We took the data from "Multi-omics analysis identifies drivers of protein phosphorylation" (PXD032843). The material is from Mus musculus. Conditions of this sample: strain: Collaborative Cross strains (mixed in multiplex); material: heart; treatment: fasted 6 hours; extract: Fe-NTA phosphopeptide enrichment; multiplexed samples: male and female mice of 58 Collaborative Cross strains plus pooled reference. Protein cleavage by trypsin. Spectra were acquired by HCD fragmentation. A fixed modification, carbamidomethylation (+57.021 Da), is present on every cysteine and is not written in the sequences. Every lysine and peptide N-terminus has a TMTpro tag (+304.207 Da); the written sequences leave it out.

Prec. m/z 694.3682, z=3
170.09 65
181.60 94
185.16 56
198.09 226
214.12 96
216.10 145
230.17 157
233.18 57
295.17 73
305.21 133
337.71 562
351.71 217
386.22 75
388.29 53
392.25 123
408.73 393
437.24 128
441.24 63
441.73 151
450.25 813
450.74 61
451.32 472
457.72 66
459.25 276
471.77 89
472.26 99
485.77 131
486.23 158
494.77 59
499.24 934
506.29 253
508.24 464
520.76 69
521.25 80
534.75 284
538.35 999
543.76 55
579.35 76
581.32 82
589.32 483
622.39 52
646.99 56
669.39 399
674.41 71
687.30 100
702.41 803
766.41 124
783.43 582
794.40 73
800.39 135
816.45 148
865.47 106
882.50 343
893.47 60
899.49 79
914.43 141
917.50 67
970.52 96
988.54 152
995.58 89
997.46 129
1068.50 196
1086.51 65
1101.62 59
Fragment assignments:
y1 +K	451.32
y2 +S	538.35
y3 +M	669.39
y4 +N	783.43
y5 +V	882.50
y6 +I	995.58
b1 +S	392.25
b2 +N	506.29
b3 +T[Phospho]	687.30
b4 +L	800.39
b5 +N	914.43
b7 +TA	1086.51
y4-NH3	766.41
y5-NH3	865.47
b3-H3PO4	589.32
b4-H3PO4	702.41
b5-H3PO4	816.45
b6-H3PO4	917.50
b6-H2O	997.46
b7-H3PO4	988.54
b7-H2O	1068.50
b8-H3PO4	1101.62
int. NT-H2O	198.09
int. VN	214.12
int. NT	216.10
whole tag	305.21
Call: SNT[Phospho]LNTAIVNMSK
Match confidence: 99%
Also possible: none in contention
Chemical formula: C73[13C]14H152N19[15N]4O30PS
Calculated monoisotopic mass: 2080.0885 Da
Precursor error: -2.7 ppm
Backbone bonds with an ion: 11 of 12
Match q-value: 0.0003
From protein: Catenin alpha-3 (Ctnna3, Q65CL1)
Location: 356-368
Organism: Mus musculus
Order taken from the database: T6-A7